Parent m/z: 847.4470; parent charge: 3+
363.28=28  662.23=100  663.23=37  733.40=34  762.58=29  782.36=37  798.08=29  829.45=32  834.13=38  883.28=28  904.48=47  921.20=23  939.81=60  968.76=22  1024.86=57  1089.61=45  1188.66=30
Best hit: AVDALFGSLLHQDDLVLAGLESEK
ID confidence: 0.90
PTMs: none | Theoretical neutral mass: 2539.3170 Da | Mass error: +0.9 ppm | Share of listed intensity explained: 83% | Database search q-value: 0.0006 | Precursor neutral mass: 2539.319 Da
Peak annotations: {"y3": 363.28, "y6": 662.23, "y6 isotope": 663.23, "y7": 733.40, "b15^2+": 798.08, "y8-NH3": 829.45, "y15^2+": 834.13, "b17^2+": 904.48, "b18^2+": 939.81, "b19^2+": 968.76, "b20^2+": 1024.86, "b21^2+": 1089.61, "b23-H2O^2+": 1188.66}

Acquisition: Taxon: Oryza sativa. Recorded for this sample: material: undifferentiated cultured cells; extract: tryptic digest. Enzyme: trypsin. Spectra were acquired on LTQ Orbitrap. Fragment m/z values are accurate only to about 0.5.